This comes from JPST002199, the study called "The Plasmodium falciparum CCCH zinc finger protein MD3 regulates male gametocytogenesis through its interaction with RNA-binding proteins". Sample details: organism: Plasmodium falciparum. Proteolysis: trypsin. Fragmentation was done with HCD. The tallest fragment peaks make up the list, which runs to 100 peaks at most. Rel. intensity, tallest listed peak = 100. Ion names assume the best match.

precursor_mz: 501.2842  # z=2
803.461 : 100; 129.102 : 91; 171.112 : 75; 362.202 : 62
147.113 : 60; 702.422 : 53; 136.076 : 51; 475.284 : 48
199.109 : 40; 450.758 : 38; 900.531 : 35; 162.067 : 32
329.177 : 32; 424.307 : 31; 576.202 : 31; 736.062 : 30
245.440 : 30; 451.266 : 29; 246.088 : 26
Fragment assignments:
- y1 +K, 147.113
- y3 +SQ, 362.202
- y4 +I, 475.284
- y6 +NI, 702.422
- y7 +T, 803.461
- y8 +P, 900.531
- y8++, 450.758
- b2 +TP, 199.109
- y1-H2O, 129.102
- a2, 171.112
ID: TPTNIISQK (0.99)
Formula: C43H76N12O15
Theoretical neutral mass: 1000.5553 Da
Backbone bonds with an ion: 6 of 8
Measured neutral mass: 1000.554 Da
Order not fixed by the main ion series: N4-I5, S7-Q8